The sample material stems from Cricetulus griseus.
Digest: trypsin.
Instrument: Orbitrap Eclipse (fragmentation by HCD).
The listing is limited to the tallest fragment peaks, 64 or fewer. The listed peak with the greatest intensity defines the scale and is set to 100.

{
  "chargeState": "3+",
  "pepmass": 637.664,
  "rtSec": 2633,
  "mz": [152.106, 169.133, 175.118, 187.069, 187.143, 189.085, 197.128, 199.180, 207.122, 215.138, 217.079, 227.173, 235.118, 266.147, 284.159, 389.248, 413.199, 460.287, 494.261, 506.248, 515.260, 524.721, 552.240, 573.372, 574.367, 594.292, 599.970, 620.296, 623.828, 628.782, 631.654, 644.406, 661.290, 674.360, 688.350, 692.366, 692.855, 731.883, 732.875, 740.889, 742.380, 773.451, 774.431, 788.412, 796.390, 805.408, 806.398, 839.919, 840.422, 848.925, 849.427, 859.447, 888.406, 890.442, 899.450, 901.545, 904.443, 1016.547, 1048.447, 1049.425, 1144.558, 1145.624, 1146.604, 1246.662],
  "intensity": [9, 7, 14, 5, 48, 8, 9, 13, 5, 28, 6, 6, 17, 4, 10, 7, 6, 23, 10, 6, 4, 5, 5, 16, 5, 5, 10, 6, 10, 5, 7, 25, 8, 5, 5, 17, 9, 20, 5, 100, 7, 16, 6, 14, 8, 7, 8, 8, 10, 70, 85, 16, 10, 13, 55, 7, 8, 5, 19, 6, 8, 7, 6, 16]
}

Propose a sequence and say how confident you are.
LTSEPHTEDKEALATIR
Conf.: 0.99

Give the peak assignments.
[(175.118, "y1"), (187.143, "a2"), (189.085, "internal-TS"), (197.128, "b2-H2O"), (207.122, "internal-PH-CO"), (215.138, "b2"), (217.079, "internal-SE"), (235.118, "internal-PH"), (284.159, "b3-H2O"), (389.248, "y3"), (413.199, "b4-H2O"), (460.287, "y4"), (573.372, "y5"), (599.970, "y16+++"), (623.828, "y11++"), (631.654, "p-H2O+++"), (644.406, "y6"), (661.290, "b12-NH3++"), (692.366, "y12++"), (731.883, "y13-H2O++"), (740.889, "y13++"), (773.451, "y7"), (805.408, "y14++"), (839.919, "y15-H2O++"), (840.422, "y15-NH3++"), (848.925, "y15++"), (849.427, "y15++ isotope"), (890.442, "y16-H2O++"), (899.450, "y16++"), (901.545, "y8"), (1145.624, "y10"), (1246.662, "y11")]